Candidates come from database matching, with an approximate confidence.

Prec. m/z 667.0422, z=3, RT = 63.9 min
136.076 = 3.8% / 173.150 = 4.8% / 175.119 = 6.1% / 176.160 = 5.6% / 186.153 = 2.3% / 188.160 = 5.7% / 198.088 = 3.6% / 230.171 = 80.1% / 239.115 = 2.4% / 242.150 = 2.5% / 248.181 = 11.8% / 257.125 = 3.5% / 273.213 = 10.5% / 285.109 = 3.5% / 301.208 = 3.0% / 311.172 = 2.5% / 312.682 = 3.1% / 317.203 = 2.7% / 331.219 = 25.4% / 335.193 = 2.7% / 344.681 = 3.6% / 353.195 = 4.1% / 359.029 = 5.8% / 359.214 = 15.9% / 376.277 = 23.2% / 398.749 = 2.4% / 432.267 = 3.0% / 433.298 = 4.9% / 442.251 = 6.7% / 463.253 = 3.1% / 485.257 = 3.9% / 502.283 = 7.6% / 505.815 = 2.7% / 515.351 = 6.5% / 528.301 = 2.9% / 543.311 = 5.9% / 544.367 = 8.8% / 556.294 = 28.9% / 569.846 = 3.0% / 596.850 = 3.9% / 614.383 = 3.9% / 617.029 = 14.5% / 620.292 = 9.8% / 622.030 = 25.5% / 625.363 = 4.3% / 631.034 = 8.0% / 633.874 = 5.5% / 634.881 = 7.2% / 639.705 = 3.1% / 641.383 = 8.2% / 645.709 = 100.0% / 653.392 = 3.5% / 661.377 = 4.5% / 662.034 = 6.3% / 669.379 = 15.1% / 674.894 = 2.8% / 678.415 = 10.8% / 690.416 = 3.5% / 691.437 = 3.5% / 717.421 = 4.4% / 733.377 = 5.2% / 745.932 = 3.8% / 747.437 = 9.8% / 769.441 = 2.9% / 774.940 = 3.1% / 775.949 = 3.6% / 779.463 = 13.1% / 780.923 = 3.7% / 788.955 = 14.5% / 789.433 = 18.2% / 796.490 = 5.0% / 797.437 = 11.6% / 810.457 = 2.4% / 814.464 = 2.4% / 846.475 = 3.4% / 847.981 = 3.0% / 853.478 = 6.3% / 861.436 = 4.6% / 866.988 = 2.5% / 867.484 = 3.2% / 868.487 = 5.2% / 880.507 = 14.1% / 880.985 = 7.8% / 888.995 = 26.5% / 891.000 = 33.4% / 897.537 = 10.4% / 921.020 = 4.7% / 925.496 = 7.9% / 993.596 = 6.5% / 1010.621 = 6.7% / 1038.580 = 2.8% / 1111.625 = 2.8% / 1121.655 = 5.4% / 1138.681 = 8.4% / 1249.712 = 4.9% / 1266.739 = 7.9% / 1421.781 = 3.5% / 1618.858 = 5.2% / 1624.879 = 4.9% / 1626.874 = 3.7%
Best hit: [TMT6plex]-EM[Oxidation]NIQQLTTYRK[TMT6plex], 0.99
Modifications: a TMT 6/10/11-plex tag on the N-terminus, oxidation on M2 and a TMT 6/10/11-plex tag on K12
Calculated monoisotopic mass: 1998.0974 Da
Matched intensity: 54%
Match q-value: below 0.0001
Protein: Calretinin (Calb2, Q08331)
Protein positions: 234-245
Organism: Mus musculus
Neutral mass: 1998.105 Da
Assignments: 136.076 -> Imm-Y, 230.171 -> whole tag, 331.219 -> a1, 359.214 -> b1, 376.277 -> y1, 398.749 -> y4^2+, 442.251 -> b2-CH4SO, 505.815 -> y6^2+, 515.351 -> y2-NH3, 556.294 -> b3-CH4SO, 569.846 -> y7^2+, 620.292 -> b3, 625.363 -> y8-NH3^2+, 633.874 -> y8^2+, 645.709 -> prec-CH4SO^3+, 669.379 -> b4-CH4SO, 678.415 -> y3-NH3, 690.416 -> y9^2+, 733.377 -> b4, 747.437 -> y10^2+, 779.463 -> y4-NH3, 796.490 -> y4, 797.437 -> b5-CH4SO, 861.436 -> b5, 880.507 -> y5-NH3, 897.537 -> y5, 925.496 -> b6-CH4SO, 993.596 -> y6-NH3, 1010.621 -> y6, 1038.580 -> b7-CH4SO, 1121.655 -> y7-NH3, 1138.681 -> y7, 1249.712 -> y8-NH3, 1266.739 -> y8

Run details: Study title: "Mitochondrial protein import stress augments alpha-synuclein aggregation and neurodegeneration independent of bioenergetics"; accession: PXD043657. Organism of origin: Mus musculus. The sample: material: spinal cord, Triton X-100 insoluble fraction; extract: 0.5% Triton X-100 insoluble fraction. Digestion was done with trypsin. The data come from Orbitrap Fusion Lumos.